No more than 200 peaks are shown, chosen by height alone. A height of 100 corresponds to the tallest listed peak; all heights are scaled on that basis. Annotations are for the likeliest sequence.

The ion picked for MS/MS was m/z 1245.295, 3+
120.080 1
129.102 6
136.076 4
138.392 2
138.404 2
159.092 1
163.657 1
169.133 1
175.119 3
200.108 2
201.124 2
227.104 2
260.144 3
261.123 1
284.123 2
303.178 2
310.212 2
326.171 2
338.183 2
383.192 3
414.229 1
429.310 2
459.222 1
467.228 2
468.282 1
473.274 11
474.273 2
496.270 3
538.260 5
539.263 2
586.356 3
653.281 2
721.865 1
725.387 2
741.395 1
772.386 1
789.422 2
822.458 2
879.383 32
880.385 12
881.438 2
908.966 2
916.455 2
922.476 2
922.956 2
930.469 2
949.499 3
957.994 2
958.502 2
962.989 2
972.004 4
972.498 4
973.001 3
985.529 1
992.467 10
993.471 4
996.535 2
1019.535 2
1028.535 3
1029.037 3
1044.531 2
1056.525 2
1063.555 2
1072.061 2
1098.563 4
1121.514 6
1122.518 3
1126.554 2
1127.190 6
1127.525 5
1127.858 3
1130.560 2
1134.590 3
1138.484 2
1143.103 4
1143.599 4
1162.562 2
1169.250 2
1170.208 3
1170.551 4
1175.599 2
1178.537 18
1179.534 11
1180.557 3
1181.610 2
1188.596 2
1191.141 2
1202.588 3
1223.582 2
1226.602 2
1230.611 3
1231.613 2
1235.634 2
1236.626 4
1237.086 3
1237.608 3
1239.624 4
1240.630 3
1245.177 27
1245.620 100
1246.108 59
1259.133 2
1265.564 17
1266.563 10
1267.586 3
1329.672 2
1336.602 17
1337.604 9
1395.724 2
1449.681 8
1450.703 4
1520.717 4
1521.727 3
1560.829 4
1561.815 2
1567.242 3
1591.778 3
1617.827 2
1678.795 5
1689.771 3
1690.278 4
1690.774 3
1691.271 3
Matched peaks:
y1 175.119
y2 338.183
y3 467.228
y4 538.260
y5 653.281
y7 879.383
y8 992.467
y9 1121.514
y10 1178.537
y11 1265.564
y12 1336.602
y13 1449.681
y14 1520.717
y15 1591.778
y16 1678.795
b2 260.144
b7 789.422
b11 1175.599
b15 1560.829
b16 1617.827
b18^2+ 922.476
b19^2+ 972.004
b20^2+ 1028.535
b21^2+ 1072.061
b23^2+ 1143.103
y4-NH3^2+ 261.123
b15-NH3^2+ 772.386
b19-H2O^2+ 962.989
b20-H2O^2+ 1019.535
b21-NH3^2+ 1063.555
b22-H2O^2+ 1098.563
b23-NH3^2+ 1134.590
b24-NH3^2+ 1191.141
parent-NH3^3+ 1239.624
int. IS 201.124
int. PE 227.104
int. GPE 284.123
int. PVI 310.212
int. PEV 326.171
int. GPEV 383.192
imm Y 136.076
y4 13C 539.263
y7 13C 880.385
b19^2+ 13C 972.498
b19^2+ 13C2 973.001
y8 13C 993.471
b20^2+ 13C 1029.037
y9 13C 1122.518
b23^2+ 13C 1143.599
y10 13C 1179.534
y11 13C 1266.563
y12 13C 1337.604
y14 13C 1521.727
Top hit: MKPVIGYTLGDQSGIGPEVISAALASGELPEDAEYR
Probability correct: 0.98
Elemental formula: C164H261N41O56S; Monoisotopic mass: 3732.8557 Da

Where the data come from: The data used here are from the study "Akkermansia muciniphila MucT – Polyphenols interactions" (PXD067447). Species: Akkermansia muciniphila ATCC BAA-835. Recorded for this sample: strain: MucT (ATCC BAA-835); material: cells; medium: basal medium; treatment: vehicle control; time: 12 h. Protease: trypsin. Acquisition: HCD on Orbitrap Exploris 480.